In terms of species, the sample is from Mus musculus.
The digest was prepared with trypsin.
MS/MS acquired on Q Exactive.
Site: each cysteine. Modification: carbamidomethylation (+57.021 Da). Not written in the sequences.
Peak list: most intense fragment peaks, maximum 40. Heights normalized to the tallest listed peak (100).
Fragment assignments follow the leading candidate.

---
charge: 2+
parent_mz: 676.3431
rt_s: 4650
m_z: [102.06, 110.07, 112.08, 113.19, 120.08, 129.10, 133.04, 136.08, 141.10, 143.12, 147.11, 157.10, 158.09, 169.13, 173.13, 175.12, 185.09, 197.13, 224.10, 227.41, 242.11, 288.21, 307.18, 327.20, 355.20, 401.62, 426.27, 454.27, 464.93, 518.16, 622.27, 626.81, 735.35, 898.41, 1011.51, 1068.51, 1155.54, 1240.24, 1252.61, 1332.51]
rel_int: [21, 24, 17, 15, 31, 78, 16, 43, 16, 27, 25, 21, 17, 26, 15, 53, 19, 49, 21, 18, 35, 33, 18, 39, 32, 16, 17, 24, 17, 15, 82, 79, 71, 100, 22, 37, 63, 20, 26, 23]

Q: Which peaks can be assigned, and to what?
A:
y1 175.12
y5 622.27
y6 735.35
y7 898.41
y8 1011.51
y9 1068.51
y10 1155.54
y11 1252.61
y11^2+ 626.81
b2 197.13
b5 454.27
y1-NH3 158.09
a2 169.13
a5 426.27
PS-CO internal 157.10
PS internal 185.09
PSG-H2O internal 224.10
PSG internal 242.11
PSGL internal 355.20
immonium E 102.06
immonium C(cam) 133.04
immonium Y 136.08

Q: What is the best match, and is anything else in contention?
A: VPSGLYLGTCER
Confidence: very high, 99%

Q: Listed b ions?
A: b2 and b5.

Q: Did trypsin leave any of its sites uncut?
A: There are none.

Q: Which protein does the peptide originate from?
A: Basement membrane-specific heparan sulfate proteoglycan core protein (Hspg2, Q05793), residues 1147 to 1158.